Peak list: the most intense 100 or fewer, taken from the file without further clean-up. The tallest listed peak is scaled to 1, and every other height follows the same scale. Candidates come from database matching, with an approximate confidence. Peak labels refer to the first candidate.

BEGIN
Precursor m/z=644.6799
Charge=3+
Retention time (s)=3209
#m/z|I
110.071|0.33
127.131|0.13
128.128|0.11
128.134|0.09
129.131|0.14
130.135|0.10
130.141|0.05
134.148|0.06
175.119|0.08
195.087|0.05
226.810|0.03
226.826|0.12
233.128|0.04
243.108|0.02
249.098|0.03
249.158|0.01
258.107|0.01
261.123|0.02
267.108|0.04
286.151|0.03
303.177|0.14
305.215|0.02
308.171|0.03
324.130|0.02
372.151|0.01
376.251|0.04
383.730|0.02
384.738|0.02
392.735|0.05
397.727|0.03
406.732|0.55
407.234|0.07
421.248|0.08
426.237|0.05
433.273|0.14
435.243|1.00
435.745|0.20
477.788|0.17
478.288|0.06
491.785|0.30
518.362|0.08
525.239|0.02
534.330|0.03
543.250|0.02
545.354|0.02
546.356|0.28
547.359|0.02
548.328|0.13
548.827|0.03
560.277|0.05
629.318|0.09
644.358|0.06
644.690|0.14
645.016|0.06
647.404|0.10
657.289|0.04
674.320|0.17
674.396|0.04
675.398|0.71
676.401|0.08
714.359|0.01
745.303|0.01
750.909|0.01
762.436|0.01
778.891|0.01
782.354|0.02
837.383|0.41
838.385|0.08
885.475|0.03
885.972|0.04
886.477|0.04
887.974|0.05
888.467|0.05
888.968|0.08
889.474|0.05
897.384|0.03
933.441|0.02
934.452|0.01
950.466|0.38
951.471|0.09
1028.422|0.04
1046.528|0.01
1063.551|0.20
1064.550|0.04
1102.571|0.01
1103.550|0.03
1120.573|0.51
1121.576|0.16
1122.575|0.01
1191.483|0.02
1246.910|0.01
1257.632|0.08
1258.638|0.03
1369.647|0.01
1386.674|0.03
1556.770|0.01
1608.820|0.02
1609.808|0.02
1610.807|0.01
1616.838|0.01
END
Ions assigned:
435.243 b6^2
675.398 b4
406.732 b5^2
1120.573 y9
837.383 y6
950.466 y7
110.071 imm. H
491.785 b7^2
546.356 b3
1063.551 y8
435.745 b6^2 iso1
674.320 y5
1121.576 y9 iso1
433.273 b2
129.131 reporter
303.177 y2
127.131 reporter
548.328 b8^2
128.128 reporter
130.135 reporter
647.404 a4
951.471 y7 iso1
128.134 reporter
629.318 y10^2
1257.632 y10
838.385 y6 iso1
518.362 a3
175.119 y1
676.401 b4 iso1
407.234 b5^2 iso1
134.148 reporter
195.087 int. HG
560.277 y4
130.141 reporter
426.237 b6-H2O^2
657.289 y5-NH3
376.251 b1
1064.550 y8 iso1
267.108 int. EH
308.171 int. HGL
397.727 b5-H2O^2
548.827 b8^2 iso1
286.151 y2-NH3
1103.550 y9-NH3
1258.638 y10 iso1
1386.674 y11
249.098 int. EH-H2O
547.359 b3 iso1
933.441 y7-NH3
324.130 int. EHG
243.108 int. NQ
543.250 y4-NH3
305.215 whole tag
750.909 b11^2
1102.571 y9-H2O
372.151 int. NQE
258.107 int. QE
1556.770 y13
1046.528 y8-NH3
1122.575 y9 iso2
778.891 y13^2
1369.647 y11-NH3
934.452 y7-NH3 iso1
ID: [+304.2071]-AGIEHGLLYNQEQR
Conf.: 0.99
Modifications: a TMTpro tag on the N-terminus; Elemental formula: C78[13C]7H135N23[15N]2O26; Calculated mass: 1931.0186 Da; Share of listed intensity explained: 83%; Cleavages seen: 13 of 13; Precursor neutral mass: 1931.018 Da; Residues whose order the peaks leave open: none

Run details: Digestion of the proteins employed trypsin. Instrument used: Orbitrap Fusion Lumos.